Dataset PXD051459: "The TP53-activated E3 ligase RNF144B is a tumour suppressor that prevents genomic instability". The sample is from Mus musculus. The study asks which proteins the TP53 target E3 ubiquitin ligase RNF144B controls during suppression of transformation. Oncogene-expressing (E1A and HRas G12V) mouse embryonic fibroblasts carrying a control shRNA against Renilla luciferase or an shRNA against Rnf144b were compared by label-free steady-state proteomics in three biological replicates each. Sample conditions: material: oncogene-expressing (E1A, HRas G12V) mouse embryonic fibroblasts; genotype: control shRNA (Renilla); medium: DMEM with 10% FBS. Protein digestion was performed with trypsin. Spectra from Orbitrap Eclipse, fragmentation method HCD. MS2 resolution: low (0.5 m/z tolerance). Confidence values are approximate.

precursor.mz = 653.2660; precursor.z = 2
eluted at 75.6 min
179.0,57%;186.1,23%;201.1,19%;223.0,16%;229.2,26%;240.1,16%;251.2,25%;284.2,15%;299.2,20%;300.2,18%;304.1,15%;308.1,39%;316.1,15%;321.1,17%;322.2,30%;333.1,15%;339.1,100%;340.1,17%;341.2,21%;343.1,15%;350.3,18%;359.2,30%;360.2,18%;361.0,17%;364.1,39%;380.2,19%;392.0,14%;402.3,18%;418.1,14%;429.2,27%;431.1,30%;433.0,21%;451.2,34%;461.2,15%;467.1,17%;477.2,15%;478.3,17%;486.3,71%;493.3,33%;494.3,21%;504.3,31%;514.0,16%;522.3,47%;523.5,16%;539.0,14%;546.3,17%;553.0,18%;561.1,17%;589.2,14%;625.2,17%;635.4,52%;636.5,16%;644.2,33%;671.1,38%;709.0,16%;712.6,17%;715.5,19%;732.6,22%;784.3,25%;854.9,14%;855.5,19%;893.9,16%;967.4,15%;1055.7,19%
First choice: SAYEALGQFC[Carbamidomethyl]C[Carbamidomethyl] (prob. 0.99)
Molecular formula: C55H80N14O19S2
Calculated monoisotopic mass: 1304.5166 Da
Precursor error: +0.7 ppm
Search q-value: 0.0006
Protein's organism: Mus musculus
Measured neutral mass: 1304.517 Da
Peak identities:
179.0,57% <y1>;186.1,23% <n/a>;201.1,19% <n/a>;223.0,16% <n/a>;229.2,26% <n/a>;240.1,16% <n/a>;251.2,25% <n/a>;284.2,15% <n/a>;299.2,20% <n/a>;300.2,18% <n/a>;304.1,15% <b3-H2O>;308.1,39% <n/a>;316.1,15% <n/a>;321.1,17% <y2-H2O>;322.2,30% <b3>;333.1,15% <n/a>;339.1,100% <y2>;340.1,17% <n/a>;341.2,21% <n/a>;343.1,15% <n/a>;350.3,18% <n/a>;359.2,30% <n/a>;360.2,18% <n/a>;361.0,17% <n/a>;364.1,39% <n/a>;380.2,19% <n/a>;392.0,14% <n/a>;402.3,18% <n/a>;418.1,14% <n/a>;429.2,27% <n/a>;431.1,30% <n/a>;433.0,21% <n/a>;451.2,34% <b4>;461.2,15% <n/a>;467.1,17% <n/a>;477.2,15% <n/a>;478.3,17% <n/a>;486.3,71% <y3>;493.3,33% <n/a>;494.3,21% <n/a>;504.3,31% <b5-H2O>;514.0,16% <n/a>;522.3,47% <b5>;523.5,16% <n/a>;539.0,14% <n/a>;546.3,17% <n/a>;553.0,18% <n/a>;561.1,17% <n/a>;589.2,14% <n/a>;625.2,17% <n/a>;635.4,52% <b6>;636.5,16% <b6 M+1>;644.2,33% <p-H2O^2+>;671.1,38% <y5>;709.0,16% <n/a>;712.6,17% <n/a>;715.5,19% <n/a>;732.6,22% <n/a>;784.3,25% <y6>;854.9,14% <n/a>;855.5,19% <y7>;893.9,16% <n/a>;967.4,15% <b9>;1055.7,19% <n/a>